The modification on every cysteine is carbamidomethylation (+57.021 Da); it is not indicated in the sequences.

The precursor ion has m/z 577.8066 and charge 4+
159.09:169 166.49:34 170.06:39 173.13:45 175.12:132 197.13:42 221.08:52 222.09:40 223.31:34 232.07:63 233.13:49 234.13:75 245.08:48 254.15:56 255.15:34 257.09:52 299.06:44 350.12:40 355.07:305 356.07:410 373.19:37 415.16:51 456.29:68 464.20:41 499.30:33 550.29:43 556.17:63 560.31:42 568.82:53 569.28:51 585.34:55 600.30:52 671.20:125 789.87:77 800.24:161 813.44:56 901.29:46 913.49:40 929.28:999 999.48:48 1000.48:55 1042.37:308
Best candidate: DEVADLEAAGIGIIQIDEPALR (low, 60%) / none of these (low, 40%)
Marked peaks: 175.12 is y1, 245.08 is b2, 456.29 is y4, 585.34 is y5, 813.44 is y7

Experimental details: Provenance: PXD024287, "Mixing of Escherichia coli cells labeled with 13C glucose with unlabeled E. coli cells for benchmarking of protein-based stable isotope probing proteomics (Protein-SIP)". Biological source: Escherichia coli. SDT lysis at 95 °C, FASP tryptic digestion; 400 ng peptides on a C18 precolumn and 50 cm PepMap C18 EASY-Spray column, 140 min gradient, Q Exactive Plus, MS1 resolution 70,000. The sample: strain: K-12; material: cell pellet; medium: M9 minimal medium with glucose. Proteins were subjected to digestion with trypsin. MS2 spectra: HCD, acquired on Q Exactive Plus.